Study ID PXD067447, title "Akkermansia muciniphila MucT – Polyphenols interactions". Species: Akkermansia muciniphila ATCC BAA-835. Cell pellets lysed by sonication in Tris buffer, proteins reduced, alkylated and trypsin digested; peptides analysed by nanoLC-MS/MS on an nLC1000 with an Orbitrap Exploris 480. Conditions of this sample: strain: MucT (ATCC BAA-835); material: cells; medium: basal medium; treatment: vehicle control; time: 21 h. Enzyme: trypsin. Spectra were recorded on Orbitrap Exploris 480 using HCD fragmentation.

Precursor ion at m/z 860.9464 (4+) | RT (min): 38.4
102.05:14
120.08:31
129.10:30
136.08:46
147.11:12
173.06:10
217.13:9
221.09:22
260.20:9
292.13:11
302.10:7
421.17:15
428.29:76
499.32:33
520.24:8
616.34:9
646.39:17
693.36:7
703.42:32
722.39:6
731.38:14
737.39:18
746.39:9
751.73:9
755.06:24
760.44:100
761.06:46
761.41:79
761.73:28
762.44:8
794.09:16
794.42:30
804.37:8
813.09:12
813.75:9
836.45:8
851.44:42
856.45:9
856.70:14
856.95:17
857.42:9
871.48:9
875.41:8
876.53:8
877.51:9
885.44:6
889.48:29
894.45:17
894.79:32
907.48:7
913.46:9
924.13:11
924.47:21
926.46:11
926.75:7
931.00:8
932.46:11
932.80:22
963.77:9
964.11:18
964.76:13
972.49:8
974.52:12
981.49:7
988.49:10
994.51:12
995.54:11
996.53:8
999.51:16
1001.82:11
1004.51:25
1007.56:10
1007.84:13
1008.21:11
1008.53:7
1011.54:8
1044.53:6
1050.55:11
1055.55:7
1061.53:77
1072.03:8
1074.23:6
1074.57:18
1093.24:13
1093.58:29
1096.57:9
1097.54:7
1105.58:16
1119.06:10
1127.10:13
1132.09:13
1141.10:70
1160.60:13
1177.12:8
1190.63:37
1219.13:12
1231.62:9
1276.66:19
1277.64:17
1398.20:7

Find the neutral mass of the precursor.
The m/z less the proton mass (1.00728), all multiplied by 4, is 3439.756 Da.

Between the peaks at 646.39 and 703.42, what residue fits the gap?
The two peaks differ by 57.03; this matches glycine (G), residue mass 57.02.

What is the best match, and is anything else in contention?
YGAEVFHALKDVLHDRGLSTAVGDEGGFAPALK (99%)

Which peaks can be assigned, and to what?
| m/z | ion |
|---|---|
| 102.05 | imm(E) |
| 120.08 | imm(F) |
| 129.10 | y1-H2O+ |
| 136.08 | imm(Y) |
| 147.11 | y1+ |
| 173.06 | int. GD |
| 221.09 | b2+ |
| 260.20 | y2+ |
| 292.13 | b3+ |
| 302.10 | int. GDE |
| 421.17 | b4+ |
| 428.29 | y4+ |
| 499.32 | y5+ |
| 520.24 | b5+ |
| 646.39 | y6+ |
| 703.42 | y7+ |
| 722.39 | b13++ |
| 737.39 | b20+++ |
| 760.44 | y8+ |
| 761.06 | b21+++ |
| 794.09 | b22+++ |
| 794.42 | b22+++ isotope |
| 804.37 | b7+ |
| 813.09 | b23+++ |
| 851.44 | b24+++ |
| 856.45 | precursor-H2O++++ |
| 856.70 | precursor-NH3++++ |
| 856.95 | precursor-NH3++++ isotope |
| 871.48 | y9-H2O+ |
| 875.41 | b8+ |
| 889.48 | y9+ |
| 894.45 | b25+++ |
| 894.79 | b25+++ isotope |
| 913.46 | b26+++ |
| 932.46 | b27+++ |
| 932.80 | b27+++ isotope |
| 974.52 | y28+++ |
| 981.49 | b28+++ |
| 988.49 | b9+ |
| 999.51 | y20++ |
| 1004.51 | y10+ |
| 1011.54 | b18++ |
| 1050.55 | y30+++ |
| 1061.53 | y11+ |
| 1074.23 | y31+++ |
| 1074.57 | y31+++ isotope |
| 1093.24 | y32+++ |
| 1093.58 | y32+++ isotope |
| 1096.57 | b20-H2O++ |
| 1105.58 | b20++ |
| 1132.09 | b21-H2O++ |
| 1141.10 | b21++ |
| 1160.60 | y12+ |
| 1190.63 | b22++ |
| 1219.13 | b23++ |
| 1231.62 | b11+ |
| 1276.66 | b24++ |
| 1398.20 | b27++ |

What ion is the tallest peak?
The annotation at m/z 760.44 is y8+, which stands for the last 8 residues (GGFAPALK), charge 1+.

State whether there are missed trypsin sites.
Yes, 2: after K10 and R16.

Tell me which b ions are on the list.
b2, b3, b4, b5, b7, b8, b9, b11, b13, b18, b20, b21, b22, b23, b24, b25, b26, b27 and b28.